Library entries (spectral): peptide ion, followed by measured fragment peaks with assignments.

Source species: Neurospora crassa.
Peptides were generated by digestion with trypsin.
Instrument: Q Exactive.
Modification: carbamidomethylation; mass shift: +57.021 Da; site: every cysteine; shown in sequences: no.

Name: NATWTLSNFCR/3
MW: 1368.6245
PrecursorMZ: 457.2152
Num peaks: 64
101.0710 145
104.0530 207
110.0720 596
112.0870 76 imm. R-NH3
115.0870 115
120.0810 999 imm. F
129.1020 382
130.0650 430
130.0860 188
132.0810 103
136.0760 242
143.1180 118
144.0800 79
147.1130 231
157.1340 175
158.0920 171 a_2
159.0920 723 imm. W
166.0860 137
169.1330 130
170.0600 240
171.1130 85
172.1120 189
173.1280 160
175.1190 706 y_1
184.0730 101
185.0900 78
185.1280 105
185.1650 147
186.0880 103 b_2
187.0870 89
187.1440 79
191.0840 79
197.1280 191
199.0870 103
199.1810 128
201.1230 137
209.1050 91
242.1500 103
272.1720 280
288.2020 78
314.1510 161
337.1580 80
404.2240 96
428.2630 133
441.5690 91
470.3090 367
475.2400 175
482.2200 123 y_3
505.2730 179
533.2870 120
564.2920 98
582.3020 163
583.3030 280
583.3910 168
596.2610 94 y_4
603.3680 80
674.4010 113
683.2930 167 y_5
689.3760 185
696.4790 107
699.3380 89
701.3490 101
744.3780 139
783.5090 170
Match confidence: 99%

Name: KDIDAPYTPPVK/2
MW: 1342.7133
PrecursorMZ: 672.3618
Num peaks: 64
101.1080 93 a_1
102.0550 152
110.0720 223
112.0870 87
120.0810 168
129.1020 999 y_1-H2O
130.0860 249 y_1-NH3
136.0760 240 imm. Y
147.1130 297 y_1
157.0610 80
157.1340 71
158.0920 180
171.1130 100
175.1190 731
185.0920 235
185.1650 145
190.0980 88
201.0870 232
201.1230 215
203.0670 94
215.1390 78
223.1080 257
226.1190 159 b_2-H2O
226.1560 81
227.1030 130 b_2-NH3
229.1170 337
244.1300 115 b_2
244.1650 453
248.0700 205
248.1600 96
251.1020 451
259.0920 111
270.1460 101
294.1800 135 internal PPV
301.1890 108
305.1600 368
311.1730 84
312.1930 74
314.1350 262
343.2340 102 y_3
350.1710 233
358.1610 162
360.7110 76
361.1550 118
404.2290 131
422.2760 96 y_4-H2O
440.2870 607 y_4
485.2780 116
499.2030 106
513.2820 89
518.2660 164
543.2810 88 b_5
558.2350 123
598.2720 84
643.3550 115
654.3420 92
657.4000 115
756.4670 113
801.4500 168 y_7
872.4740 262
885.5160 137
904.4370 75 b_8
984.5860 145
985.5650 71
Match confidence: 98%

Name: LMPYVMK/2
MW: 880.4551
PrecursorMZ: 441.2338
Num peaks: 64
101.0710 15
104.0530 68 imm. M
110.0720 144
112.0870 16
115.0870 50
120.0810 413
120.0900 15
124.1120 109
129.1020 290 y_1-H2O
130.0650 14
130.0860 104 y_1-NH3
132.0810 17
136.0760 179 imm. Y
141.1020 15
144.0810 16
147.1130 205 y_1
155.0810 15
155.1170 33
158.0930 40
159.0920 48
169.1330 999
170.0600 14
171.0920 14
173.1280 35
175.1190 139
183.1480 37
185.1650 113
191.1180 81
197.1280 36
203.1210 42
204.1340 17
213.0870 17
213.1590 17
217.1370 407 a_2
219.1130 31
226.1180 15
228.1060 26
233.1280 248
233.1640 15
235.1430 18
244.1650 48
245.1310 49 b_2
246.1800 39
253.1290 16
258.1810 41
260.1420 33 y_2-H2O
261.1230 526 y_2-NH3
263.1380 49
271.1760 14
274.1860 53
278.1530 189 y_2
282.1750 15
319.1720 53 y_5++
328.1670 16
355.2340 117
360.1920 322 y_3-NH3
367.1960 30
374.2150 14
377.2210 137 y_3
382.1820 17
392.1610 15 internal MPY
491.2310 39 internal MPYV
540.2850 74 y_4
637.3380 156 y_5
Match confidence: 98%